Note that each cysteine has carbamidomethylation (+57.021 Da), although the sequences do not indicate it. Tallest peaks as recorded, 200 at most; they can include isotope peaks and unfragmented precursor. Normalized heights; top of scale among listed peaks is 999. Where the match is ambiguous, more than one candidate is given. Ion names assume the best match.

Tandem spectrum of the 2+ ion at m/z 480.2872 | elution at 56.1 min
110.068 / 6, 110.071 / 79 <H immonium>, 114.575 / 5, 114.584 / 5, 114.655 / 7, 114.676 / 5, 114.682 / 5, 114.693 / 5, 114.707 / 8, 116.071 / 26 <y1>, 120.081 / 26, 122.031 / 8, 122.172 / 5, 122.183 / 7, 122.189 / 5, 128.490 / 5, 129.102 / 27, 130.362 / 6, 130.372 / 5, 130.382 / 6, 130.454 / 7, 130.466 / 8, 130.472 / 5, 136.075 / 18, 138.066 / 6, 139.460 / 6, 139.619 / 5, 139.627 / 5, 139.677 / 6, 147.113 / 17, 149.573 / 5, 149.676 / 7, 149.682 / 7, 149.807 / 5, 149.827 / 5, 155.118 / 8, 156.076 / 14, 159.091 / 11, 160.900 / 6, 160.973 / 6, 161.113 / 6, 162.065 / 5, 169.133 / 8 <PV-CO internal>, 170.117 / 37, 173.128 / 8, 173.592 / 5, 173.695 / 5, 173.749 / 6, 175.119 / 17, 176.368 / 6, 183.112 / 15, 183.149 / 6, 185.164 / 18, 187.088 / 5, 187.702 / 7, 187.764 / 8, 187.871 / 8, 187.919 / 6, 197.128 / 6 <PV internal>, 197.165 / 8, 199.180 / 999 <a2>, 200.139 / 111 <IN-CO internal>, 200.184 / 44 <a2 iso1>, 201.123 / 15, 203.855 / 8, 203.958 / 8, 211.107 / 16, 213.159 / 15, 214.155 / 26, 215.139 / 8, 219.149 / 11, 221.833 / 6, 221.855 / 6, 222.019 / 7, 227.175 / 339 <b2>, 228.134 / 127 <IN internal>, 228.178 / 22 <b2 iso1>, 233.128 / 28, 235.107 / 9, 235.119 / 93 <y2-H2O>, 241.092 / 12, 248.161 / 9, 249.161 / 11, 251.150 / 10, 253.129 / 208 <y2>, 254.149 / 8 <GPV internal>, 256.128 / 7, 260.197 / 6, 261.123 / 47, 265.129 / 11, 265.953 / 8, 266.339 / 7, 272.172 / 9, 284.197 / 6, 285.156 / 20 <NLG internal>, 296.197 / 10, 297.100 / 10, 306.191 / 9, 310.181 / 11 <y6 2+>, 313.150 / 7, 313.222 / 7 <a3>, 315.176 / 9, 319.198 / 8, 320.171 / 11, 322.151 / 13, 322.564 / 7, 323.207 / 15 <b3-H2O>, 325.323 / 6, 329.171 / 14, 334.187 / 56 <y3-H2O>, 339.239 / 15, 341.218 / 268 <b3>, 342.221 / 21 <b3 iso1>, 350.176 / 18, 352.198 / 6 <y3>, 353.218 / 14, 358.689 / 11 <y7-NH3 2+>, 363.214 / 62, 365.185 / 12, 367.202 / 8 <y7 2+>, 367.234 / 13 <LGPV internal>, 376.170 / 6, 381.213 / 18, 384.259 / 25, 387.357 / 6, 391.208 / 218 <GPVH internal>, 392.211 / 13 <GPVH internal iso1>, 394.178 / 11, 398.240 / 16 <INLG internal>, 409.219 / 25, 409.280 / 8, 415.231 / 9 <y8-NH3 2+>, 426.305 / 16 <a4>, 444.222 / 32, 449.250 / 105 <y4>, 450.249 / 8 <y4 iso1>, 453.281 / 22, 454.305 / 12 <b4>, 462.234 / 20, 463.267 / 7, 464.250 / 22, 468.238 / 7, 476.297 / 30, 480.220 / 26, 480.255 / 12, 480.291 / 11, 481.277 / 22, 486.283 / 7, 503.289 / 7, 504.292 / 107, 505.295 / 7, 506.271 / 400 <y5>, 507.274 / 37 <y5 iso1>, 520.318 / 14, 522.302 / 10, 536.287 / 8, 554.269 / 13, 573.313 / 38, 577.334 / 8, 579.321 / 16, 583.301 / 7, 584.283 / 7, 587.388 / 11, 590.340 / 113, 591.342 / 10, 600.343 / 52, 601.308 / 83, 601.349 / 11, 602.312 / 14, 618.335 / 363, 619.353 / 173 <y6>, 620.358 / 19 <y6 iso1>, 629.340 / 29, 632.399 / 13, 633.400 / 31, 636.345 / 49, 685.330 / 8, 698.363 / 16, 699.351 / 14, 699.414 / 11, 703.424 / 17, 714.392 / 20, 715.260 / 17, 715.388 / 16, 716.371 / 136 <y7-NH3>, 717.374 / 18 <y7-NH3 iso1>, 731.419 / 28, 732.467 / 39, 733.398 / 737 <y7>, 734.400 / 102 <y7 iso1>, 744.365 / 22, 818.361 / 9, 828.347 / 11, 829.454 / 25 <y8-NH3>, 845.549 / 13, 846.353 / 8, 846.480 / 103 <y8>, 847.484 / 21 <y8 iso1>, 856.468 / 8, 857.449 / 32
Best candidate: IINLGPVHP
Posterior probability: 99%
Next best: -
PTMs: none; Elemental formula: C45H74N12O11; Mass error: -0.2 ppm; Bonds covered: 8 of 8; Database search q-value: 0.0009; Organism: Homo sapiens; Precursor neutral mass: 958.560 Da; Specificity: one end was not made by the enzyme; Stretches of unproven order: none

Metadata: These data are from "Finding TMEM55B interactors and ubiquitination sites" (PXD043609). Organism: Homo sapiens. Experimental condition: strain: U2OS; material: cells; genotype: overexpression of TMEM55B-GFP; extract: GFP immunoprecipitation, gel bands. Proteolysis: trypsin. Precursors were fragmented using HCD; instrument: Orbitrap Fusion Lumos.